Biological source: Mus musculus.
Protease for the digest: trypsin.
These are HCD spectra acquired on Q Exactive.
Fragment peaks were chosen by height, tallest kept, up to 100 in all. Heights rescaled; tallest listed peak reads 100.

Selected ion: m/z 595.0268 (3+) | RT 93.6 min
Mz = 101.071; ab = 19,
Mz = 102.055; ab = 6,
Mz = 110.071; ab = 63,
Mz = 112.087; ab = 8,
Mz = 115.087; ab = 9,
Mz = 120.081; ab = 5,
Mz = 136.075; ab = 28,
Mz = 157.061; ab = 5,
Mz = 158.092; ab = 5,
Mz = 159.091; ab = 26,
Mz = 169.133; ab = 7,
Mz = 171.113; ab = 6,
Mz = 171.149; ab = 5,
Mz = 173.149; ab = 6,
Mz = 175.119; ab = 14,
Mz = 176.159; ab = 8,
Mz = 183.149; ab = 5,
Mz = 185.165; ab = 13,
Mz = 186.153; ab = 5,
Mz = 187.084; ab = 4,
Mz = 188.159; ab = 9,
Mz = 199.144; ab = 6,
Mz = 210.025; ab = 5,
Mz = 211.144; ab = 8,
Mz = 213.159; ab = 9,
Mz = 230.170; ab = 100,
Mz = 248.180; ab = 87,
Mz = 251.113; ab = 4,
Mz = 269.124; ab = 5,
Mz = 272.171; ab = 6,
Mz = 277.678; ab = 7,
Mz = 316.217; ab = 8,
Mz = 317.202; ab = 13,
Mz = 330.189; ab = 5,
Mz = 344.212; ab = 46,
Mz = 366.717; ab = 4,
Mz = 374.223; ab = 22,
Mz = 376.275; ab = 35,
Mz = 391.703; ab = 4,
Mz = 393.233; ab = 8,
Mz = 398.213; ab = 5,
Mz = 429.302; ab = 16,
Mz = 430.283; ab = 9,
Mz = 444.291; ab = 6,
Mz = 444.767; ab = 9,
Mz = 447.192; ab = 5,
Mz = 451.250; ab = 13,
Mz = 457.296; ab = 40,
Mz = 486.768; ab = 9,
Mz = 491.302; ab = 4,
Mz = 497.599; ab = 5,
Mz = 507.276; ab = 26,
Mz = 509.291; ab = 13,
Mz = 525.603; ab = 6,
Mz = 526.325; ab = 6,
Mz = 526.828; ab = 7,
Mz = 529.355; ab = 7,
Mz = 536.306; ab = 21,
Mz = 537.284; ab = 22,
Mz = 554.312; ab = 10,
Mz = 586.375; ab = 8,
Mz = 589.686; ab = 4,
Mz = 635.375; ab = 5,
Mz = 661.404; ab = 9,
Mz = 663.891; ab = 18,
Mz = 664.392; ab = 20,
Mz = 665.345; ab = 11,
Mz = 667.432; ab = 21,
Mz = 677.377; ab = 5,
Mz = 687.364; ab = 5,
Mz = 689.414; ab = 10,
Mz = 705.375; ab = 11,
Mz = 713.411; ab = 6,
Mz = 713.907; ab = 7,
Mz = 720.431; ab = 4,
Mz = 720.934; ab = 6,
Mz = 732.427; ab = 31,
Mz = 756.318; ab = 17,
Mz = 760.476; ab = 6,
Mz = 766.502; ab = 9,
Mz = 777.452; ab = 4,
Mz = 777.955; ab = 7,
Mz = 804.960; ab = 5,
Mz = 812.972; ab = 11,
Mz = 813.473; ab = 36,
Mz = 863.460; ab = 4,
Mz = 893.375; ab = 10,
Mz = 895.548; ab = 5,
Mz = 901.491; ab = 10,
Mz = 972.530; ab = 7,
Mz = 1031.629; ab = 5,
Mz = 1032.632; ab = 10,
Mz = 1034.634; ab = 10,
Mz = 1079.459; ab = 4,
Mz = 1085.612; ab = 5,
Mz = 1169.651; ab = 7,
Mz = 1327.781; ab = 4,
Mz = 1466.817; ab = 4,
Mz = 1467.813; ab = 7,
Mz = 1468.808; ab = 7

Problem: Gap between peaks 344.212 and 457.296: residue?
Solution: The spacing of 113.084 matches leucine or isoleucine (L/I), whose residue mass is 113.084.

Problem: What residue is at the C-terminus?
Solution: The residue is lysine (K).

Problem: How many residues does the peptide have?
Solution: Number of residues: 11.

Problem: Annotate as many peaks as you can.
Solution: 376.275: y1 +K[+229.1629], 536.306: y2 +C[+57.0215], 635.375: y3 +V, 732.427: y4 +P, 366.717: y4++, 444.767: y5++ +R, 509.291: y6++ +E, 663.891: y9++ +PLV, 720.431: y10++ +L, 344.212: b1 +[+229.1629]-N, 457.296: b2 +L, 667.432: b4 +PL, 766.502: b5 +V, 895.548: b6 +E, 526.325: b7++ +R, 316.217: a1, 429.302: a2, 102.055: imm E, 112.087: imm R-NH3, 230.170: whole tag, 526.828: b7++ isotope, 664.392: y9++ isotope, 720.934: y10++ isotope

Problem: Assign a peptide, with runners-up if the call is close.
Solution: [+229.1629]-NLPLVERPVC[+57.0215]K[+229.1629]
Assignment confidence: 0.95

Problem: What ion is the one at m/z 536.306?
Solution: The ion y2 accounts for m/z 536.306: the last 2 residues (CK), charge 1+.

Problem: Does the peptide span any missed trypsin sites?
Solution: Missed sites: 0.

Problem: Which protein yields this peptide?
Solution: Prothrombin (F2, P00735, Bos taurus), residues 530 to 540 (shared; other genes: 1).